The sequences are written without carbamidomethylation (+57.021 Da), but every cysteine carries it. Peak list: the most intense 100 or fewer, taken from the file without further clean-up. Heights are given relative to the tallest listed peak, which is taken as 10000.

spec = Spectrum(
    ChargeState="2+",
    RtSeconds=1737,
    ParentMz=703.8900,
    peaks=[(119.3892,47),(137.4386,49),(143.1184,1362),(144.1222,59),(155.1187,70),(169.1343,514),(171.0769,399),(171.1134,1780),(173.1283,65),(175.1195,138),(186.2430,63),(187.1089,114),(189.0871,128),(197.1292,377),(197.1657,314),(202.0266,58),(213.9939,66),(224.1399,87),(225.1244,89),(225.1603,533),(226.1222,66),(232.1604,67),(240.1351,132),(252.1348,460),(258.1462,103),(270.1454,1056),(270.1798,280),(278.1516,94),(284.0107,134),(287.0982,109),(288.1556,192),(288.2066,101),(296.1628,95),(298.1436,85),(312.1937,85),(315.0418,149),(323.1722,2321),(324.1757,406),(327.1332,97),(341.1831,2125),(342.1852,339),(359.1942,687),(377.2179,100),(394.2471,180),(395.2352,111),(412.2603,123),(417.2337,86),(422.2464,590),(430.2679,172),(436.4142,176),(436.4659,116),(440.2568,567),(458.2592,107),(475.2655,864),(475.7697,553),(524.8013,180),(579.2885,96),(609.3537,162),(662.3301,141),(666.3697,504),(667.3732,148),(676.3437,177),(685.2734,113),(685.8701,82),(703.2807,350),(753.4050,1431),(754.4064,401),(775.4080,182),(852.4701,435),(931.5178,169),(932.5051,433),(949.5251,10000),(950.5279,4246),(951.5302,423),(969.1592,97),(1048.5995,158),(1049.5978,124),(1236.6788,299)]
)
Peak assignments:
175.1195 y1
288.2066 y2
609.3537 y5
666.3697 y6
753.4050 y7
852.4701 y8
949.5251 y9
475.2655 y9++
1048.5995 y10
524.8013 y10++
1236.6788 y12
171.1134 b2
258.1462 b3
359.1942 b4
458.2592 b5
931.5178 y9-H2O
932.5051 y9-NH3
240.1351 b3-H2O
341.1831 b4-H2O
440.2568 b5-H2O
143.1184 a2
430.2679 a5
169.1343 VP-CO internal
171.0769 ST-H2O internal
187.1089 VS internal
189.0871 ST internal
197.1292 VP internal
270.1454 VST-H2O internal
288.1556 VST internal
144.1222 a2 iso1
342.1852 b4-H2O iso1
475.7697 y9++ iso1
667.3732 y6 iso1
754.4064 y7 iso1
950.5279 y9 iso1
951.5302 y9 iso2
1049.5978 y10 iso1
What it could be:
* AVSTVPVSGPSHLR [probable, 90%]
Mods: none
Chemical formula: C61H103N19O19
Precursor mass error: -1.6 ppm
Cleavages seen: 10 of 13
Order not shown by the fragments: A1-V2, P10-H12

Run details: Organism: Homo sapiens. Ions fragmented via HCD.